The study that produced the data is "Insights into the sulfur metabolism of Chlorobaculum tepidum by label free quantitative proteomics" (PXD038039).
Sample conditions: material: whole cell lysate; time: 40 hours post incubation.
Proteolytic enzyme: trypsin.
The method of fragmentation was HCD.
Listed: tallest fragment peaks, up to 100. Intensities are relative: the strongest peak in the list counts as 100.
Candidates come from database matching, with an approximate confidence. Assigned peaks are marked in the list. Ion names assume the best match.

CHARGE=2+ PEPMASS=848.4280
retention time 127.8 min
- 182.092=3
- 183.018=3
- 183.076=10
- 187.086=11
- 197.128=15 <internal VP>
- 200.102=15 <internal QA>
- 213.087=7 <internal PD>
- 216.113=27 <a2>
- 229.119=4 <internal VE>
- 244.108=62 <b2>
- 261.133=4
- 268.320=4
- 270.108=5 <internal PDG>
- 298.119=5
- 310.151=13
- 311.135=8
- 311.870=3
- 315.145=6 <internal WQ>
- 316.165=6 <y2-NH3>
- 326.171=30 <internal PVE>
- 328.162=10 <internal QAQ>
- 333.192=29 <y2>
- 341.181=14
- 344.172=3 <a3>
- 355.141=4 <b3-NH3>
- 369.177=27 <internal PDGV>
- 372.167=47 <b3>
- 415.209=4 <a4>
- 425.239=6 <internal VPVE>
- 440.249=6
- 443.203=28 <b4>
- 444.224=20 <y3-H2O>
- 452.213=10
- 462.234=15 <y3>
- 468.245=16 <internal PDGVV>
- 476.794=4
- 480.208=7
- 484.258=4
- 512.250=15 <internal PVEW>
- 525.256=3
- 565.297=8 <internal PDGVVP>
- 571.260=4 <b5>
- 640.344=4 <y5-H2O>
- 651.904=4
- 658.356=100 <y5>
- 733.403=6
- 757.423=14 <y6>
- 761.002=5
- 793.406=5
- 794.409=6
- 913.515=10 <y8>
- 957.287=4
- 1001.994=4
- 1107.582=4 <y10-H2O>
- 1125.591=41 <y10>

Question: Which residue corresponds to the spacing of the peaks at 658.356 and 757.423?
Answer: Gap 99.067: valine (V), residue mass 99.068.

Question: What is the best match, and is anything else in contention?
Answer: GWQAQPDGVVPVEWK
P(correct): 0.99

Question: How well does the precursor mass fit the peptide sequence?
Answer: The computed m/z is 848.4281; the error is therefore -0.1 ppm.

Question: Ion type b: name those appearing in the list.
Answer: b2, b3, b4 and b5.

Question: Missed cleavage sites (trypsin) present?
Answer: No, none.